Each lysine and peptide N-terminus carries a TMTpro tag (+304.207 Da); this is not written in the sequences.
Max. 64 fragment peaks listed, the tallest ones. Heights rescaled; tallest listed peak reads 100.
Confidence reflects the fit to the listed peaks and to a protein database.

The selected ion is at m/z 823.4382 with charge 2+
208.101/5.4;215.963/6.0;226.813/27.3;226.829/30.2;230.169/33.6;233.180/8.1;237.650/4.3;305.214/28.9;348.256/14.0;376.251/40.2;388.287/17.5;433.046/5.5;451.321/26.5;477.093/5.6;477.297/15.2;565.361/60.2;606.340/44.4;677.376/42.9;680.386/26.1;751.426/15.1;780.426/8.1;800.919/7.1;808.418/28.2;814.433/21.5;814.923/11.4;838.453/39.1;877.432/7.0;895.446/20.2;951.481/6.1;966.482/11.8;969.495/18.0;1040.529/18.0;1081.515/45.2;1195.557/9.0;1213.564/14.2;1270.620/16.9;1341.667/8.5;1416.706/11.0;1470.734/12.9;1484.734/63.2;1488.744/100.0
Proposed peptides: {"ATEAMSADNK": "99%"}
Modifications: only the fixed ones; Calculated monoisotopic mass: 1644.8638 Da; Share of listed intensity explained: 61%; Cleavages seen: 9 of 9; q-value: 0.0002; Source protein: HTH cro/C1-type domain-containing protein (Bd1885, Q6MLW8); Location: 198-207; Species: Bdellovibrio bacteriovorus; Order not shown by the fragments: none
Interpreted peaks:
| m/z | ion |
|---|---|
| 451.32 | y1 +K |
| 565.36 | y2 +N |
| 680.39 | y3 +D |
| 751.43 | y4 +A |
| 838.45 | y5 +S |
| 969.50 | y6 +M |
| 1040.53 | y7 +A |
| 1270.62 | y9 +TE |
| 376.25 | b1 +A |
| 477.30 | b2 +T |
| 606.34 | b3 +E |
| 677.38 | b4 +A |
| 808.42 | b5 +M |
| 895.45 | b6 +S |
| 966.48 | b7 +A |
| 1081.52 | b8 +D |
| 1195.56 | b9 +N |
| 951.48 | y6-H2O |
| 877.43 | b6-H2O |
| 348.26 | a1 |
| 780.43 | a5 |
| 814.43 | precursor-H2O^2 |
| 814.92 | precursor-NH3^2 |
| 305.21 | whole tag |

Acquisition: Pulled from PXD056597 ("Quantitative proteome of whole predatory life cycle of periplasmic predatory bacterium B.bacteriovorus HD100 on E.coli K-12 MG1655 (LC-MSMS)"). The specimen is from Bdellovibrio bacteriovorus HD100. Conditions of this sample: strain: HD100 and K-12 MG1655; material: cell pellet; genotype: wild type; medium: Ca/HEPES buffer. Digested with trypsin. The instrument in this experiment was Orbitrap Fusion Lumos.